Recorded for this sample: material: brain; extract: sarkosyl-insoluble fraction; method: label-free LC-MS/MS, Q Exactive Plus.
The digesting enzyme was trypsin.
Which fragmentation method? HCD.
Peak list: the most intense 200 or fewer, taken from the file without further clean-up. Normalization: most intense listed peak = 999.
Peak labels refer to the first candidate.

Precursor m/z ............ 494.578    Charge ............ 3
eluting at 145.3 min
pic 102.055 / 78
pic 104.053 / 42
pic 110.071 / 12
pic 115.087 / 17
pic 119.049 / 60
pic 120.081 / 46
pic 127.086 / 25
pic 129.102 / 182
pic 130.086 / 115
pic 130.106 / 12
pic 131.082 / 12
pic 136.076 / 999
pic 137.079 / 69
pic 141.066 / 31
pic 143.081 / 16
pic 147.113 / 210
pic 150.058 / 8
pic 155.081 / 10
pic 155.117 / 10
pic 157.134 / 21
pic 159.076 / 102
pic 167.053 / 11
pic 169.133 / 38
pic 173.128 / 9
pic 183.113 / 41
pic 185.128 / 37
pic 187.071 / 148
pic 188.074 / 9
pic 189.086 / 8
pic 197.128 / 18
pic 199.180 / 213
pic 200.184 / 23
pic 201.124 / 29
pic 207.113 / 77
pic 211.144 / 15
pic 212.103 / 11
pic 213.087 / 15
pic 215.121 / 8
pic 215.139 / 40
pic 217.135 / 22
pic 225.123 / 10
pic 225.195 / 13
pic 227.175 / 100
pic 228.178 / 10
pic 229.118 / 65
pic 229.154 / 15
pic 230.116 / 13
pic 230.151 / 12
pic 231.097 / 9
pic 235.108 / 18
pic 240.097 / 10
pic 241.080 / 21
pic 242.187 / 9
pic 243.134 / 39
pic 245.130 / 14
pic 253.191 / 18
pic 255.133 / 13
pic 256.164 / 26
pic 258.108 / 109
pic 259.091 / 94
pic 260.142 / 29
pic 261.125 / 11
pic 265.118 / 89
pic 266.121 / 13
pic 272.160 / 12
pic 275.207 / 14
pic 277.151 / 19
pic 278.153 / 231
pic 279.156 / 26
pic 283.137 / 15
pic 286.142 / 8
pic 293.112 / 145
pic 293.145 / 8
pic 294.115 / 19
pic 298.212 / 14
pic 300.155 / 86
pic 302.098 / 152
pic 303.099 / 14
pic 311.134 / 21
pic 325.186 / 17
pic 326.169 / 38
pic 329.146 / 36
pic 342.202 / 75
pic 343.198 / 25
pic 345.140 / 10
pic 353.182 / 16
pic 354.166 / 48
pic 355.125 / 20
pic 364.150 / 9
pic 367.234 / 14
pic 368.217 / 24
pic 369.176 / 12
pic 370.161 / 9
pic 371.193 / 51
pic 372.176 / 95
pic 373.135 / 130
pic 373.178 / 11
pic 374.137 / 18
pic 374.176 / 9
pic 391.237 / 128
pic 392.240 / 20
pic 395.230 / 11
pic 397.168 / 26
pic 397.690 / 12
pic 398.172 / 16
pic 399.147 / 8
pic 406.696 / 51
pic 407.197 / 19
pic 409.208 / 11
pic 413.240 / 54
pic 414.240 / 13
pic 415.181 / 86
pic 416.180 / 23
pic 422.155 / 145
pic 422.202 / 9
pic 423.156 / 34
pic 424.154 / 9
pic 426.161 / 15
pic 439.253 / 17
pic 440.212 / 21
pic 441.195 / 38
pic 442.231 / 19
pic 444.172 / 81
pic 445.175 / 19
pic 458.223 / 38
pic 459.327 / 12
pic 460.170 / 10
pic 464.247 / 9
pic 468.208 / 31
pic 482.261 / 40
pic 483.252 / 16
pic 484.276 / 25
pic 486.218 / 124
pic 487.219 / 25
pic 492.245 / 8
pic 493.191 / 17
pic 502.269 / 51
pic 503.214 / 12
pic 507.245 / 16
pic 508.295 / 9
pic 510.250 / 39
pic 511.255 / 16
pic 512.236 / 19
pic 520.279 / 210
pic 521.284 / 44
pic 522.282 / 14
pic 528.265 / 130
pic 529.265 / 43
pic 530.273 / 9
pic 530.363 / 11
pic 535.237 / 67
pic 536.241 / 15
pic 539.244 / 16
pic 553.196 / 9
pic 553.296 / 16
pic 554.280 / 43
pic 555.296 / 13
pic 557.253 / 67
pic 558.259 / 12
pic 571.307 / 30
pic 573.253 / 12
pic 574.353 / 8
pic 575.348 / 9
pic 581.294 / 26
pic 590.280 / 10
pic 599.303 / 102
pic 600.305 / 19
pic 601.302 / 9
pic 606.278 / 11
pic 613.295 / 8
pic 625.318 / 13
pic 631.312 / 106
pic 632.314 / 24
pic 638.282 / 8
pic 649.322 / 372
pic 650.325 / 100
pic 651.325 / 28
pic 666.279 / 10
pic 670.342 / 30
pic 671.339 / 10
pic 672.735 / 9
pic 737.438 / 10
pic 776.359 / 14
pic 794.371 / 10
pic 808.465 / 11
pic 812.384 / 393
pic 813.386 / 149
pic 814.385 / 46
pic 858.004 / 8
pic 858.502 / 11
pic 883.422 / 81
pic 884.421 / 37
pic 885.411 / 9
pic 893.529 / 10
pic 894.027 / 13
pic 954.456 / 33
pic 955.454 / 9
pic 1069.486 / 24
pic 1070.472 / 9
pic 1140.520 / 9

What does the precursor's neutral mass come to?
1480.712 Da. Working: subtract the proton mass 1.00728 from the m/z, then multiply by 3.

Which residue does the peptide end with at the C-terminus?
Lysine, i.e. K.

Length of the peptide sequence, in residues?
Peptide length = 13 residues.

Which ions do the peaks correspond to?
  147.11 y1 +K
  278.15 y2 +M
  391.24 y3 +L
  520.28 y4 +E
  649.32 y5 +E
  812.38 y6 +Y
  406.70 y6 2+
  883.42 y7 +A
  954.46 y8 +A
  1069.49 y9 +D
  1140.52 y10 +A
  227.18 b2 +LL
  342.20 b3 +D
  413.24 b4 +A
  528.27 b5 +D
  599.30 b6 +A
  670.34 b7 +A
  129.10 y1-H2O
  130.09 y1-NH3
  260.14 y2-H2O
  261.13 y2-NH3
  502.27 y4-H2O
  631.31 y5-H2O
  794.37 y6-H2O
  397.69 y6-H2O 2+
  395.23 b4-H2O
  510.25 b5-H2O
  581.29 b6-H2O
  199.18 a2
  571.31 a6
  115.09 internal AA-CO
  143.08 internal AA
  159.08 internal DA-CO
  187.07 internal DA
  201.12 internal LD-CO
  207.11 internal AY-CO
  215.14 internal EL-CO
  217.14 internal LM-CO
  225.12 internal EL-H2O
  229.12 internal LD
  231.10 internal EE-CO
  235.11 internal AY
  241.08 internal EE-H2O
  243.13 internal EL
  245.13 internal LM
  258.11 internal ADA
  259.09 internal EE
  265.12 internal YE-CO
  293.11 internal YE
  300.16 internal LDA
  302.10 internal DAD
  329.15 internal ADAA
  354.17 internal EEL-H2O
  364.15 internal AYE
  372.18 internal EEL
  373.14 internal DADA
  374.18 internal ELM
  415.18 internal LDAD
  422.16 internal YEE
  493.19 internal AYEE
  503.21 internal EELM
  535.24 internal YEEL
  102.06 imm. E
  104.05 imm. M
  136.08 imm. Y
  130.11 y1-H2O iso1
  137.08 imm. Y iso1
  188.07 internal DA iso1
  200.18 a2 iso1
  228.18 b2 iso1
  266.12 internal YE-CO iso1
  279.16 y2 iso1
  294.12 internal YE iso1
  303.10 internal DAD iso1
  373.18 internal EEL iso1
  374.14 internal DADA iso1
  392.24 y3 iso1
  407.20 y6 2+ iso1
  414.24 b4 iso1
  423.16 internal YEE iso1
  511.26 b5-H2O iso1
  521.28 y4 iso1
  529.27 b5 iso1
  530.27 b5 iso2
  536.24 internal YEEL iso1
  600.31 b6 iso1
  632.31 y5-H2O iso1
  650.33 y5 iso1
  651.33 y5 iso2
  671.34 b7 iso1
  813.39 y6 iso1
  814.39 y6 iso2
  884.42 y7 iso1
  955.45 y8 iso1

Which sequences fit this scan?
LLDADAAYEELMK (0.99)